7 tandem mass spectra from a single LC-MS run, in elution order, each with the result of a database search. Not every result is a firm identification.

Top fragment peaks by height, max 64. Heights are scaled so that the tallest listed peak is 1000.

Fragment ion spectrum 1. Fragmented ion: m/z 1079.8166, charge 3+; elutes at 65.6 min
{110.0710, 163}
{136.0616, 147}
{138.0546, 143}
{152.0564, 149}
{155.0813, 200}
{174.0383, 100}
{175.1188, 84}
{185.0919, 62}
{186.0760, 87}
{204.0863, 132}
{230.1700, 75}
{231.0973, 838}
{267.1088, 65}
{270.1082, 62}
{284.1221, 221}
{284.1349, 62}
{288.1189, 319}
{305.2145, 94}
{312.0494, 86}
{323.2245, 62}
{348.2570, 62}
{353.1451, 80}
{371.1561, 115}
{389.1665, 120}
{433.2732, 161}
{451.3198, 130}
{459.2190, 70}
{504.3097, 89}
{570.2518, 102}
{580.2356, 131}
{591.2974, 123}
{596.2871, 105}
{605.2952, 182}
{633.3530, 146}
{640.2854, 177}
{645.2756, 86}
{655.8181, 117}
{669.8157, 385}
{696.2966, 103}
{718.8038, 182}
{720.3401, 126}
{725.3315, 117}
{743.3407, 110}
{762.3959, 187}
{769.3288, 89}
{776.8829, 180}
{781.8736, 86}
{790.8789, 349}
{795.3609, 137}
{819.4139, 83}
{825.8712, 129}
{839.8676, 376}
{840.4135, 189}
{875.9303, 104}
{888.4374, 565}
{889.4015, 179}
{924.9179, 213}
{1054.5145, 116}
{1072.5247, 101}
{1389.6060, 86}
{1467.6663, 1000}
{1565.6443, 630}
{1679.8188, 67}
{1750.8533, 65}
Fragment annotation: {"y2+ +PD": 231.0973, "y3+ +G": 288.1189, "y4+ +T": 389.1665, "y15+": 1389.6060, "b1+ +(tmtpro)-Q": 433.2732, "b2+ +A": 504.3097, "b3+ +E": 633.3530, "b4+ +E": 762.3959, "b5+ +G": 819.4139, "b10++": 718.8038, "b11+ +E": 1565.6443, "b12++ +I": 839.8676, "b13++ +V": 889.4015, "b14++ +A": 924.9179, "y3-H2O+": 270.1082, "y4-H2O+": 371.1561, "b6-H3PO4+": 888.4374, "b8-H3PO4+": 1072.5247, "b9-H3PO4++": 605.2952, "b9-H2O++": 645.2756, "b10-H3PO4++": 669.8157, "b11-H3PO4+": 1467.6663, "b12-H3PO4++": 790.8789, "b13-H3PO4+": 1679.8188, "b13-H3PO4++": 840.4135, "b14-H3PO4+": 1750.8533, "b14-H3PO4++": 875.9303, "int. PG": 155.0813, "int. PS": 185.0919, "int. HE": 267.1088, "int. PGE": 284.1221, "int. PGESAQ": 570.2518, "int. PSHEE": 580.2356, "imm. H": 110.0710, "whole tag": 305.2145}
Likeliest peptide: (tmtpro)-QAEEGS(ph)PSHEEIVAPGESAQGSVSTTGPD (95%)
Protein: Zinc finger and BTB domain containing 37 (Zbtb37, Q8C3U9)
Protein positions: 476-504
Species: Mus musculus
Measured neutral mass: 3236.428 Da

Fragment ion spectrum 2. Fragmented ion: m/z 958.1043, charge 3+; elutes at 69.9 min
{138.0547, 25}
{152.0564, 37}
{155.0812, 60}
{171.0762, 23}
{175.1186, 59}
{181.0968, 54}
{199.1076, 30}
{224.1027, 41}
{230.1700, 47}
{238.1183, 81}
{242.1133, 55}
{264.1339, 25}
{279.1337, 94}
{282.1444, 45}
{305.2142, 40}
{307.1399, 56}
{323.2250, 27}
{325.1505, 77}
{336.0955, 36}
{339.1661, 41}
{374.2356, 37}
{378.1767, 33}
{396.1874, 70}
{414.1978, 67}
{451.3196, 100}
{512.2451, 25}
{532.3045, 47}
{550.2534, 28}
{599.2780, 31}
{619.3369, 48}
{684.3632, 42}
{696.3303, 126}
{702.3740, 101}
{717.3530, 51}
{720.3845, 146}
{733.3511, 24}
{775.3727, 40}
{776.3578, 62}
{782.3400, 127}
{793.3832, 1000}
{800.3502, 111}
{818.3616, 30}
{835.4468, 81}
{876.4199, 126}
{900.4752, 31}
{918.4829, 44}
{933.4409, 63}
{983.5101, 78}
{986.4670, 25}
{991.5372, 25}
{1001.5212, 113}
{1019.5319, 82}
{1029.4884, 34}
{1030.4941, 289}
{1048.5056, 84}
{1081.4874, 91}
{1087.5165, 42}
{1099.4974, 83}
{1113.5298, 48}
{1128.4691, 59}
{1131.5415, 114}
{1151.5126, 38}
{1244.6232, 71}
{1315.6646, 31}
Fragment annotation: {"y1+ +R": 175.1186, "y4+ +YSS": 512.2451, "y5+ +S": 599.2780, "y6+ +P": 696.3303, "y7+ +P": 793.3832, "y10+ +PGT(ph)": 1128.4691, "b5+": 818.3616, "y7-H2O+": 775.3727, "y7-NH3+": 776.3578, "y8-H3PO4+": 876.4199, "y9-H3PO4+": 933.4409, "y10-H3PO4+": 1030.4941, "y11-H3PO4+": 1131.5415, "y12-H3PO4+": 1244.6232, "y13-H3PO4+": 1315.6646, "b3-H3PO4+": 532.3045, "b4-H3PO4+": 619.3369, "b5-H3PO4+": 720.3845, "b5-H2O+": 800.3502, "b7-H3PO4+": 918.4829, "b8-H3PO4+": 1019.5319, "b8-H2O+": 1099.4974, "int. PG": 155.0812, "int. TP-H2O": 181.0968, "int. TP": 199.1076, "int. PGS-H2O": 224.1027, "int. PGS": 242.1133, "int. PPS-H2O": 264.1339, "int. PPS": 282.1444, "int. PGT(ph)": 336.0955, "int. PGSTA": 414.1978, "whole tag": 305.2142}
Likeliest peptide: (tmtpro)-S(ph)GTSTPTTPGSTAITPGT(ph)PPSYSSR (60%); or (tmtpro)-SGT(ph)STPTTPGSTAITPGT(ph)PPSYSSR (25%); or (tmtpro)-SGTS(ph)TPTTPGSTAITPGT(ph)PPSYSSR (5%); or (tmtpro)-SGTST(ph)PTTPGSTAITPGT(ph)PPSYSSR (5%)
Same sequence; the site is what is uncertain.
Protein: Microtubule-associated protein 2 (Map2, P20357)
Protein positions: 1592-1616
Species: Mus musculus
Measured neutral mass: 2871.291 Da

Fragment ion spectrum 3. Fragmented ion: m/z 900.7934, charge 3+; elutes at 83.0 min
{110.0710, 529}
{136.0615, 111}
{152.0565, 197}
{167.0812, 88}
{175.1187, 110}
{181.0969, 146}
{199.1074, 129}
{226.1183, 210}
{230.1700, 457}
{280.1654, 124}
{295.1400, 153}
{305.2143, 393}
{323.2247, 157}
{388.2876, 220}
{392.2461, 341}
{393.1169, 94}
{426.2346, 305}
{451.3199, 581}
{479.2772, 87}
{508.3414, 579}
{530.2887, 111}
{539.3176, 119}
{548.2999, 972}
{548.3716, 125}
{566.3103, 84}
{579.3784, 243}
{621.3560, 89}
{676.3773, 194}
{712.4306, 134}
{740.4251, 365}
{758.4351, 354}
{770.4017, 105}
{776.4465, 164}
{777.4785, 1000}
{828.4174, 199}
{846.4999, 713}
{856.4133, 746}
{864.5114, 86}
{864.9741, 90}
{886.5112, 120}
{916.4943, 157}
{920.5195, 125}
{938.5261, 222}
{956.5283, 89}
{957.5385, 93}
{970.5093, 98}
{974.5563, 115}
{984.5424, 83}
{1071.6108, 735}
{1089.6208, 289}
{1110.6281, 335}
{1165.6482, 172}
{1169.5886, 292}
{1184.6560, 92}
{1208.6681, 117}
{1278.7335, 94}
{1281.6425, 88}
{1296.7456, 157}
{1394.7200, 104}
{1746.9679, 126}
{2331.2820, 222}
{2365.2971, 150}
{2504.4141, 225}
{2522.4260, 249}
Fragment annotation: {"y1+ +K(tmtpro)": 451.3199, "y2+ +G": 508.3414, "y3+ +A": 579.3784, "y5+ +PT": 777.4785, "y8+ +PQS(ph)": 1169.5886, "b1+ +(tmtpro)-S": 392.2461, "b2+ +S": 479.2772, "b5+ +S(ph)PL": 856.4133, "b9+": 1281.6425, "b10+ +L": 1394.7200, "y6-H3PO4+": 846.4999, "y7-H3PO4+": 974.5563, "y8-H3PO4+": 1071.6108, "y9-H3PO4+": 1208.6681, "y14-H3PO4+": 1746.9679, "b3-H3PO4+": 548.2999, "b5-H3PO4+": 758.4351, "b7-H3PO4+": 956.5283, "b10-H3PO4+": 1296.7456, "a5+": 828.4174, "int. PT-H2O": 181.0969, "int. PT": 199.1074, "int. PQ": 226.1183, "int. PQS(ph)": 393.1169, "int. PTVQ": 426.2346, "int. PTVQL": 539.3176, "int. PTVQLH": 676.3773, "imm. H": 110.0710, "whole tag": 305.2143, "b7-H3PO4+ 13C": 957.5385}
Likeliest peptide: (tmtpro)-SSS(ph)PLPTVQLHPQS(ph)PTAGK(tmtpro) (95%)
Protein: Protocadherin 7 (Pcdh7, A0A0A6YY83)
Protein positions: 998-1016
Species: Mus musculus
Measured neutral mass: 2699.358 Da

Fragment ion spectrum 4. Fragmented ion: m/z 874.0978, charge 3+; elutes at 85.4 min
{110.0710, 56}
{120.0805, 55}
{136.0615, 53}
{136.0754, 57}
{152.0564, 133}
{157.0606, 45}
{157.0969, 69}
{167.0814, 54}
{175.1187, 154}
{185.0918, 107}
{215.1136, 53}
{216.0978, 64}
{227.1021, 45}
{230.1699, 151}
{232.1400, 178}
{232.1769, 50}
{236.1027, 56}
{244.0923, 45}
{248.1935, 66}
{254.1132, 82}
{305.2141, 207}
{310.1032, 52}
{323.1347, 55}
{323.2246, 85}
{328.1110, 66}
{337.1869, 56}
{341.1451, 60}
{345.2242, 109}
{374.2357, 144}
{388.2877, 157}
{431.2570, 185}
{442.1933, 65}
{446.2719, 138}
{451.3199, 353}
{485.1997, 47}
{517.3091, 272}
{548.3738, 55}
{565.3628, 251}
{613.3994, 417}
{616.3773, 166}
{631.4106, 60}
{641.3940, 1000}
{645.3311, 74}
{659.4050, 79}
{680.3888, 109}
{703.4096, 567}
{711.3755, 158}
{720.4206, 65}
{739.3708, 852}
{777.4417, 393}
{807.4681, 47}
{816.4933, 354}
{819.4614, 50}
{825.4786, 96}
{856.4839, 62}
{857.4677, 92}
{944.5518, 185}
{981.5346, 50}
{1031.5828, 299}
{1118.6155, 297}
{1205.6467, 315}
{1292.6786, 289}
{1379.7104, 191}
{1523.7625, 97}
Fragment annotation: {"y1+ +R": 175.1187, "y2+ +G": 232.1400, "y3+ +L": 345.2242, "y4+ +T": 446.2719, "y5+ +A": 517.3091, "y6+ +V": 616.3773, "y7+ +S": 703.4096, "y8+ +L": 816.4933, "y9+ +Q": 944.5518, "y10+ +S": 1031.5828, "y11+ +S": 1118.6155, "y12+ +S": 1205.6467, "y13+ +S": 1292.6786, "y14+ +S": 1379.7104, "y16+ +GS": 1523.7625, "b4+": 739.3708, "y2-NH3+": 215.1136, "b2-H3PO4+": 431.2570, "b4-H3PO4+": 641.3940, "b6-H3PO4+": 825.4786, "a4+": 711.3755, "int. PS-CO": 157.0969, "int. PS-H2O": 167.0814, "int. PS": 185.0918, "int. SQ": 216.0978, "whole tag": 305.2141}
Likeliest peptide: (tmtpro)-S(ph)GPLPSSSGSSSSSSQLSVATLGR (99%)
Protein: Pleckstrin homology-like domain family B member 1 (Phldb1, Q6PDH0)
Protein positions: 983-1006
Species: Mus musculus
Measured neutral mass: 2619.272 Da

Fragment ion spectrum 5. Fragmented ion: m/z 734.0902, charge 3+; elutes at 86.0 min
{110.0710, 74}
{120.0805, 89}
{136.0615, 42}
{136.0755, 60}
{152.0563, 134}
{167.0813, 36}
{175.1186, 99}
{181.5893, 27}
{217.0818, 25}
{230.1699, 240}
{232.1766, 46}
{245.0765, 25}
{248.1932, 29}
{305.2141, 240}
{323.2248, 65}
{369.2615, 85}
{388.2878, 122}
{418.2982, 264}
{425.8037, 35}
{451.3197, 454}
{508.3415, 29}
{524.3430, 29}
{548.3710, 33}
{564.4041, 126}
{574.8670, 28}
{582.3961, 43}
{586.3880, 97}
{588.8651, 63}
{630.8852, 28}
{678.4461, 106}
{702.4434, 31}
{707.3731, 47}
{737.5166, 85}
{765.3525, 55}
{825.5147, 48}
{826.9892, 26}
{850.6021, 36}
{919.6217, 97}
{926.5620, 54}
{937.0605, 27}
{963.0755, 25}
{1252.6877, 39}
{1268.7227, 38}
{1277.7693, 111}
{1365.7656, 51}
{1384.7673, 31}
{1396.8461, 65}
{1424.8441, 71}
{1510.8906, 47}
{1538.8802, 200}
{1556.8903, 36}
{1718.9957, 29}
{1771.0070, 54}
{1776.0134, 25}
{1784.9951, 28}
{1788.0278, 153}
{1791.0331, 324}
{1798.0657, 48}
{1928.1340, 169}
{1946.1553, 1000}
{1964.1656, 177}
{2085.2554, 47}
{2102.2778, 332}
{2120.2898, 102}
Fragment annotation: {"y1+ +K(tmtpro)": 451.3197, "y2+ +I": 564.4041, "y3+ +N": 678.4461, "y4+ +F": 825.5147, "y5+ +T": 926.5620, "b1+ +(tmtpro)-K(tmtpro)": 737.5166, "b1++": 369.2615, "b2+ +L": 850.6021, "b2++": 425.8037, "y8-H3PO4+": 1252.6877, "y9-H3PO4+": 1365.7656, "b3-H3PO4+": 919.6217, "b4-H3PO4++": 524.3430, "b5-H3PO4++": 588.8651, "b6-H3PO4+": 1277.7693, "b7-H3PO4+": 1424.8441, "b8-H3PO4+": 1538.8802, "imm. F": 120.0805, "whole tag": 305.2141}
Likeliest peptide: (tmtpro)-K(tmtpro)LS(ph)QETFNIK(tmtpro) (99%)
Protein: Nibrin (Nbn, Q9R207)
Protein positions: 396-405
Species: Mus musculus
Measured neutral mass: 2199.249 Da

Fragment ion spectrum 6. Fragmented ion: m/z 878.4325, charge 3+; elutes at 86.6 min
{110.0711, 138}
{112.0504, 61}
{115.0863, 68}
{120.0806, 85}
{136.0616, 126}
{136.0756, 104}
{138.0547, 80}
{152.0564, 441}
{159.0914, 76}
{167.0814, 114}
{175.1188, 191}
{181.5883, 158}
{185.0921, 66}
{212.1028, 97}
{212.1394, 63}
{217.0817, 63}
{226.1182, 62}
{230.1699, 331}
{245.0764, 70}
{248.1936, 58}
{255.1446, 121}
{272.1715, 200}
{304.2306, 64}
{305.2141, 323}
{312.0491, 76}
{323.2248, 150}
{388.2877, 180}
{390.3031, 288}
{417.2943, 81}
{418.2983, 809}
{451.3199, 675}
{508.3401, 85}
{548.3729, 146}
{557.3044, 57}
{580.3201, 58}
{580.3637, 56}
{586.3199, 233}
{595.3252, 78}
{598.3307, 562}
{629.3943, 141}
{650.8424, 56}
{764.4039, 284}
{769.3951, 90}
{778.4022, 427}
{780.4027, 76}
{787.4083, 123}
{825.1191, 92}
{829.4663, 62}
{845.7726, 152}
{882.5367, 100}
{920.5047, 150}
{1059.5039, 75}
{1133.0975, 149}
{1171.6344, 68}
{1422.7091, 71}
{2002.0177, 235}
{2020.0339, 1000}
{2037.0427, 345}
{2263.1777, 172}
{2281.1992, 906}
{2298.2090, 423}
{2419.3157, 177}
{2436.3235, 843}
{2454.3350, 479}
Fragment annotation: {"y1+ +R": 175.1188, "y2+ +P": 272.1715, "y6+": 598.3307, "b1+ +(tmtpro)-L": 418.2983, "b3+ +PN": 629.3943, "y2-NH3+": 255.1446, "y6-H2O+": 580.3201, "y8-H3PO4+": 764.4039, "y9-H3PO4+": 920.5047, "y12-H3PO4+": 1171.6344, "y12-H3PO4++": 586.3199, "y13-H3PO4++": 650.8424, "y16-H3PO4++": 778.4022, "y21-H3PO4++": 1059.5039, "b6-H3PO4+": 882.5367, "a1+": 390.3031, "p-H3PO4+++": 845.7726, "whole tag": 305.2141}
Likeliest peptide: (tmtpro)-LPNLAS(ph)PSAEGPPRPS(ph)PGTAPR (90%)
Protein: Target of Myb1 membrane trafficking protein (Tom1, O88746)
Protein positions: 457-478
Species: Mus musculus
Measured neutral mass: 2632.276 Da

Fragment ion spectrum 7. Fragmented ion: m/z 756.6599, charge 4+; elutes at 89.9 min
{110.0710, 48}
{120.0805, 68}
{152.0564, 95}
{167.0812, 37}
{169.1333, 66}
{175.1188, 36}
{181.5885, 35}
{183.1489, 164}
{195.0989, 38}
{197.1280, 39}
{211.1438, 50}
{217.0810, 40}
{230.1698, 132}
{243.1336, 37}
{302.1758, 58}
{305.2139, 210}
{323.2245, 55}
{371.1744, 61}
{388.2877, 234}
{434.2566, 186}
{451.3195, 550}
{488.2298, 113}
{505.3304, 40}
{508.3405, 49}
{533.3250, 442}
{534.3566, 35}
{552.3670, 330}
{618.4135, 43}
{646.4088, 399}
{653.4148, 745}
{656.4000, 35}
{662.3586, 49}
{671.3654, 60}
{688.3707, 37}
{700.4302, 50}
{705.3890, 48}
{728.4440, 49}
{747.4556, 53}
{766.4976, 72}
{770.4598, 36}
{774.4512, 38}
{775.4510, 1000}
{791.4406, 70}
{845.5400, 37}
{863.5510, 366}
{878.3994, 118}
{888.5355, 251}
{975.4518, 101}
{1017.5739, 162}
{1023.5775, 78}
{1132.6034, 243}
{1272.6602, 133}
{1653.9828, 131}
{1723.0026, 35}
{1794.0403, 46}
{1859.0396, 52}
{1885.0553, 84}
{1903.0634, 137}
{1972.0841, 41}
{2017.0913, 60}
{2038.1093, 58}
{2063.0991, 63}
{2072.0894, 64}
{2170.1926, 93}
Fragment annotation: {"y1+ +K(tmtpro)": 451.3195, "y2+ +T": 552.3670, "y3+ +T": 653.4148, "y4+ +I": 766.4976, "y5+ +P": 863.5510, "y6+ +C(cam)": 1023.5775, "y7++ +K(tmtpro)": 728.4440, "y9+ +PT": 1653.9828, "b1+ +(tmtpro)-E": 434.2566, "b2+ +V": 533.3250, "b3+ +I": 646.4088, "b4+ +E": 775.4510, "b5+ +I": 888.5355, "b6+ +E": 1017.5739, "b7+ +D": 1132.6034, "y2-H2O+": 534.3566, "y5-H2O+": 845.5400, "y8-NH3++": 770.4598, "y10-H3PO4+": 1723.0026, "y11-H3PO4+": 1794.0403, "y13-H3PO4+": 2038.1093, "b9-H3PO4+": 1272.6602, "b12-H3PO4+": 1903.0634, "b13-H3PO4+": 2063.0991, "a2+": 505.3304, "a3+": 618.4135, "a4+": 747.4556, "int. PI-CO": 183.1489, "int. PI": 211.1438, "int. IE": 243.1336, "int. C(cam)PI": 371.1744, "int. PTK(tmtpro)C(cam)": 791.4406, "whole tag": 305.2139}
Likeliest peptide: (tmtpro)-EVIEIEDAS(ph)PTK(tmtpro)C(cam)PITTK(tmtpro) (98%)
Protein: Transcriptional regulator ATRX (Atrx, Q61687)
Protein positions: 1504-1521
Species: Mus musculus
Measured neutral mass: 3022.610 Da

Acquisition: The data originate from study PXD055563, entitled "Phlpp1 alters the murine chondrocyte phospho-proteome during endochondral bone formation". Derived from Mus musculus. The sample: material: chondrocytes; extract: phosphopeptide enriched (Fe-NTA); fraction: 09. The digestion used trypsin. The spectra were recorded on Orbitrap Fusion Lumos.